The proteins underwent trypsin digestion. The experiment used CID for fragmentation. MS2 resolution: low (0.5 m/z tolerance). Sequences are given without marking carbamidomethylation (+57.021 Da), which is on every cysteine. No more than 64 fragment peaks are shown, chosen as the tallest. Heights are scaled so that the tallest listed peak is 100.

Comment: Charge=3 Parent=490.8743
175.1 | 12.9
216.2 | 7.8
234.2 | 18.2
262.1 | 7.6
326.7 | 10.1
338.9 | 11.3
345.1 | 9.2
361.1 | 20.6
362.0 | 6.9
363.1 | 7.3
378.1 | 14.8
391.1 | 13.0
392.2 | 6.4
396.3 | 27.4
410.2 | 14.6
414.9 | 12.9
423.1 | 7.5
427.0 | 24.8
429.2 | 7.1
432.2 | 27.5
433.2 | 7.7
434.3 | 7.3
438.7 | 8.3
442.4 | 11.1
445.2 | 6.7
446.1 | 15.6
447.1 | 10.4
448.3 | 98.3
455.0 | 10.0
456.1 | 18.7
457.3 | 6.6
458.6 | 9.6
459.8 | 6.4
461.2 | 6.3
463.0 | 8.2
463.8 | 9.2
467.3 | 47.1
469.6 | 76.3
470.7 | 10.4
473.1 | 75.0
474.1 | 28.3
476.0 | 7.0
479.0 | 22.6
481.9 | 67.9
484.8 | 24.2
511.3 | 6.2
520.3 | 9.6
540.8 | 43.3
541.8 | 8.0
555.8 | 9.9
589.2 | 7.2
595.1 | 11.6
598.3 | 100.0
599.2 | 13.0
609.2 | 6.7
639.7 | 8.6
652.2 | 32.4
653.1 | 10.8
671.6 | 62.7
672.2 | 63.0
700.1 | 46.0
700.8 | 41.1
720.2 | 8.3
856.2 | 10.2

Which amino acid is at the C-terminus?
R (arginine).

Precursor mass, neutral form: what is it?
First m/z − 1.00728, then × 3: 1469.601 Da.

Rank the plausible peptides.
1) AGM(+15.99)DSHGFGM(+31.99)ASVR, probability 0.90

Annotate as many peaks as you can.
175.1: y1+
361.1: y3+
432.2: y4+
595.1: y5+
652.2: y6+
326.7: y6++
856.2: y8+
429.2: y8++
540.8: y10++
598.3: y11++
671.6: y12++
448.3: y12+++
700.1: y13++
467.3: y13+++
391.1: b4+
410.2: b8++
438.7: b9++
520.3: b10++
555.8: b11++
589.2: y11-H2O++
639.7: b13-H2O++
363.1: a4+
484.8: precursor-H2O+++
362.0: y3+ isotope
433.2: y4+ isotope
653.1: y6+ isotope

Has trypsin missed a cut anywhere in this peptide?
It has none.

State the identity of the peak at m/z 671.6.
You are looking at y12++ at m/z 671.6, which corresponds to the last 12 residues (MDSHGFGMASVR), charge 2+.